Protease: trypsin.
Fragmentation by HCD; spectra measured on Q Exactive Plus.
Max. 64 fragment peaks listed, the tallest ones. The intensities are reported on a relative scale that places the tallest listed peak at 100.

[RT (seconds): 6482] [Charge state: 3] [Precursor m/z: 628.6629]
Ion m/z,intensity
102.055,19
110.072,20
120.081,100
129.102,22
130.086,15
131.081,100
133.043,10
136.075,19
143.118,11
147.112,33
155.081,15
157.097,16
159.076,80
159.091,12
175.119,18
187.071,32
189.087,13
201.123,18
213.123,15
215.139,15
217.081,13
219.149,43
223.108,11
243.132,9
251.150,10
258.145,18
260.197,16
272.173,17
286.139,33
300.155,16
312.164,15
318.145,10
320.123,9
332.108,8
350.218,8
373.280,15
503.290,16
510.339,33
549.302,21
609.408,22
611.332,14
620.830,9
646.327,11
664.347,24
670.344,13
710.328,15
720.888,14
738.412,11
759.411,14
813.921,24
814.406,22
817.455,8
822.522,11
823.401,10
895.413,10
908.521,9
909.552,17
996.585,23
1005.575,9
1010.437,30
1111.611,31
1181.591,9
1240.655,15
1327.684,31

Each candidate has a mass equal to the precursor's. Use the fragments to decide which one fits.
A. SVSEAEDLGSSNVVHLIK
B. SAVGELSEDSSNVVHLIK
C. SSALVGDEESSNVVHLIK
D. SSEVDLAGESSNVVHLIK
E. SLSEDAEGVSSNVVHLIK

Final answer: B, SAVGELSEDSSNVVHLIK.

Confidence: 0.99
Interpreted peaks: 102.055: immonium E; 110.072: immonium H; 129.102: y(1)-H2O+; 130.086: y(1)-NH3+; 131.081: a(2)+; 147.112: y(1)+; 157.097: int. VG; 159.076: b(2)+; 187.071: int. GE; 189.087: int. SE-CO; 201.123: int. LS; 215.139: int. EL-CO; 217.081: int. SE; 243.132: int. EL; 251.150: int. HL; 258.145: b(3)+; 260.197: y(2)+; 286.139: int. VGE; 300.155: int. GEL; 332.108: int. SED; 350.218: int. VHL; 373.280: y(3)+; 510.339: y(4)+; 609.408: y(5)+; 620.830: y(11)++; 664.347: y(12)++; 720.888: y(13)++; 813.921: y(15)++; 822.522: y(7)+; 909.552: y(8)+; 996.585: y(9)+; 1111.611: y(10)+; 1240.655: y(11)+; 1327.684: y(12)+